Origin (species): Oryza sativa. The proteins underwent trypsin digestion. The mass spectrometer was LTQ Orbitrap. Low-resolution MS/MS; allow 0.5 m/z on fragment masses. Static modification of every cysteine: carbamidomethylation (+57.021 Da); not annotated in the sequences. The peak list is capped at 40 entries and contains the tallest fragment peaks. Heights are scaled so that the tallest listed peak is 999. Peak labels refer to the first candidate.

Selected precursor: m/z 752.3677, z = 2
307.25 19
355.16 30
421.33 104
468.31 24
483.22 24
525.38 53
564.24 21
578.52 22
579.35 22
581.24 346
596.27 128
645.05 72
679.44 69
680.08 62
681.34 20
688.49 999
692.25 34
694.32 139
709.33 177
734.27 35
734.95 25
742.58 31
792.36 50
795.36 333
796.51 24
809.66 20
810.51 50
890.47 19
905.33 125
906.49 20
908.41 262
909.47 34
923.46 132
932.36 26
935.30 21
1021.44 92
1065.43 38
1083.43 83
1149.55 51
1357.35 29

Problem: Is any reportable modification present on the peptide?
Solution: No, nothing to report.

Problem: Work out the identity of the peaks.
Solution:
y2 307.25
b4 355.16
y3 421.33
b5 483.22
y4-NH3 564.24
y4 581.24
b6 596.27
a7 681.34
y11++ 688.49
b7-NH3 692.25
y5 694.32
b7 709.33
b8-H2O 792.36
y6 795.36
y6 iso1 796.51
b8 810.51
y7-H2O 890.47
y7 908.41
y7 iso1 909.47
b9 923.46
y8 1021.44
b10-H2O 1065.43
b10 1083.43
y9 1149.55

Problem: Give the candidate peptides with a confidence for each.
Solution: GAPEQILTLCNCK
Assignment confidence: 0.99